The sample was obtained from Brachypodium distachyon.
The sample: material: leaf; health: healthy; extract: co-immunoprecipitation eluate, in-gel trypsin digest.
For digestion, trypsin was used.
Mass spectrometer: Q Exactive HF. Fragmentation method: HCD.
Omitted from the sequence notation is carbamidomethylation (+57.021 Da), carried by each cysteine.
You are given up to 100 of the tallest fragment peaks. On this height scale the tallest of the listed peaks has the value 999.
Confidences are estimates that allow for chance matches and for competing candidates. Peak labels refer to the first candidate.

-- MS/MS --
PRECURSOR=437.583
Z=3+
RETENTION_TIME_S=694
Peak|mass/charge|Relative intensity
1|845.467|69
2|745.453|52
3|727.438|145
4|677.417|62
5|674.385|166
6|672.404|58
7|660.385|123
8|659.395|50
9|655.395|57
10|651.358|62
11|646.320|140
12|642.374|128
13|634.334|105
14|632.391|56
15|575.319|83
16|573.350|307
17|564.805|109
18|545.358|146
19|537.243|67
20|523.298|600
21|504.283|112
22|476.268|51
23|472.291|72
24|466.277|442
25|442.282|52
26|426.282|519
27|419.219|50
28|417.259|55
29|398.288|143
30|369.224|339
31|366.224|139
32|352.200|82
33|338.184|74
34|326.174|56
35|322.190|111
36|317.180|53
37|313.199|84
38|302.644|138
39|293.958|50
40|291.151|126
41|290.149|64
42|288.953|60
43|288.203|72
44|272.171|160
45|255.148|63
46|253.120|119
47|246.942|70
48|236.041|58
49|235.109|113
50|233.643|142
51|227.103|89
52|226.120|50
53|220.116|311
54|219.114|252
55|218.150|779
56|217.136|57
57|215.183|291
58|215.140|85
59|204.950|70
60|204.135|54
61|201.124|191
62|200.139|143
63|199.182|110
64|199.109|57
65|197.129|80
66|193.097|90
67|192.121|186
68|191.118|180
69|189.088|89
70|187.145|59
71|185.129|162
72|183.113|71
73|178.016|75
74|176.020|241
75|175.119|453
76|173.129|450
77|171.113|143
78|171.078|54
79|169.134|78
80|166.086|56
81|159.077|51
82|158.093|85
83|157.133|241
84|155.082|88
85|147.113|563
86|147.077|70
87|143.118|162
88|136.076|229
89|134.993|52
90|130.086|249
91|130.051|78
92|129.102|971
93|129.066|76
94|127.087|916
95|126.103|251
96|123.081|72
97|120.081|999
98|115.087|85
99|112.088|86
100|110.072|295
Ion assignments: 175.119 y1 | 272.171 y2 | 369.224 y3 | 466.277 y4 | 233.643 y4^2 | 523.298 y5 | 651.358 y6 | 313.199 b3 | 426.282 b4 | 573.350 b5 | 660.385 b6 | 845.467 b8 | 158.093 y1-NH3 | 255.148 y2-NH3 | 352.200 y3-NH3 | 634.334 y6-NH3 | 120.081 b2-NH3^2 | 642.374 b6-H2O | 398.288 a4 | 545.358 a5 | 632.391 a6 | 112.088 imm. R-NH3
Shortlist:
  RVGIFSQGPPPR: secure, 99%
Molecular formula: C59H95N19O15
Cleavages seen: 9 of 11
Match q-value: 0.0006
From protein: Aminomethyltransferase (LOC100824957, I1J202)
Residues the ladder does not order: R1-G3